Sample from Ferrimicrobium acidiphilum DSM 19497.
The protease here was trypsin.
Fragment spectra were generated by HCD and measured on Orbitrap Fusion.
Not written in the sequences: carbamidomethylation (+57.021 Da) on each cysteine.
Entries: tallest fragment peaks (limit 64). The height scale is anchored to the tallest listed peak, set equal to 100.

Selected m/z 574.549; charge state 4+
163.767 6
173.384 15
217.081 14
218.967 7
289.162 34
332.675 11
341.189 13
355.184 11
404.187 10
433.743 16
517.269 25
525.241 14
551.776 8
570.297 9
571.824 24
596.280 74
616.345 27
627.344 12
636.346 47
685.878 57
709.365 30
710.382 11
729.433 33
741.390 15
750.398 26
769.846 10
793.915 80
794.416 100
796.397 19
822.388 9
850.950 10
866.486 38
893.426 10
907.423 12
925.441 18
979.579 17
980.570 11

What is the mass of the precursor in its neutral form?
2294.167 Da, which is the difference m/z − 1.00728 multiplied by 4.

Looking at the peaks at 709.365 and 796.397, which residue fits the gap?
A residue mass of 87.032, that of serine (S), matches the observed gap of 87.032.

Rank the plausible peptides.
TSHAQALSEVEYLHLVLDNR
Certainty: 0.99

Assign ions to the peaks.
289.162 y2 | 404.187 y3 | 517.269 y4 | 616.345 y5 | 729.433 y6 | 866.486 y7 | 433.743 y7++ | 979.579 y8 | 571.824 y9++ | 636.346 y10++ | 685.878 y11++ | 750.398 y12++ | 793.915 y13++ | 525.241 b5 | 596.280 b6 | 709.365 b7 | 355.184 b7++ | 796.397 b8 | 925.441 b9 | 627.344 y10-H2O++ | 741.390 y12-H2O++ | 907.423 b9-H2O | 570.297 parent-NH3++++ | 217.081 int(SE) | 794.416 y13++ isotope

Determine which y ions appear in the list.
y2, y3, y4, y5, y6, y7, y8, y9, y10, y11, y12 and y13.

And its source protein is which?
Hyaluronan synthase (hyaD2, A0A0D8FWF3), residues 18 to 37.

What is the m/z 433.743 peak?
Ion: y7++. m/z: 433.743. Corresponds to the last 7 residues (HLVLDNR), charge 2+.